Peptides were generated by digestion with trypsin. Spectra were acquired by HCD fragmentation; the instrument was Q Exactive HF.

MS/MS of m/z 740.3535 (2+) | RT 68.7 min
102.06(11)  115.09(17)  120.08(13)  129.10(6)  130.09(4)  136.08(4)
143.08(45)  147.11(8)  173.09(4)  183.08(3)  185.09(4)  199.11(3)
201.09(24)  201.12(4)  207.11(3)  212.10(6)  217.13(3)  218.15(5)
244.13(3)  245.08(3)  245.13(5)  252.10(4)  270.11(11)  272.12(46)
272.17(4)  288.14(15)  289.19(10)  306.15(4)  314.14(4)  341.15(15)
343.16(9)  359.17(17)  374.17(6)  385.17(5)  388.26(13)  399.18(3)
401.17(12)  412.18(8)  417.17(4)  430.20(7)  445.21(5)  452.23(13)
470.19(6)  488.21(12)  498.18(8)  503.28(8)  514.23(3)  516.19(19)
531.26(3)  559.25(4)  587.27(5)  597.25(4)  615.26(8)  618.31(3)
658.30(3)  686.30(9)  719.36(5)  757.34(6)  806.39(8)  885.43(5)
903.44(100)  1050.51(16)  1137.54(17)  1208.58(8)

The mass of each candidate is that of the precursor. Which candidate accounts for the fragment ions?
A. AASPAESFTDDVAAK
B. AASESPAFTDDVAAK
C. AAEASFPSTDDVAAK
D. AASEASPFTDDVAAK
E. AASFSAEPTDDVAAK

The answer is C.

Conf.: firm
Marked peaks: immonium E 102.06, a2 115.09, immonium F 120.08, y1-H2O 129.10, y1-NH3 130.09, b2 143.08, y1 147.11, internal-AE-CO 173.09, internal-AE-H2O 183.08, internal-PS 185.09, internal-AE 201.09, y2-NH3 201.12, internal-FP-CO 217.13, y2 218.15, a3 244.13, internal-FP 245.13, b3 272.12, internal-ASF-H2O 288.14, y3 289.19, internal-ASF 306.15, b4 343.16, y4 388.26, internal-PSTD 401.17, b5-H2O 412.18, b5 430.20, y9^2 452.23, y5 503.28, internal-PSTDD 516.19, b6-H2O 559.25, internal-PSTDDV 615.26, y6 618.31, y7 719.36, y8 806.39, y9-H2O 885.43, y9 903.44, y10 1050.51, y11 1137.54, y12 1208.58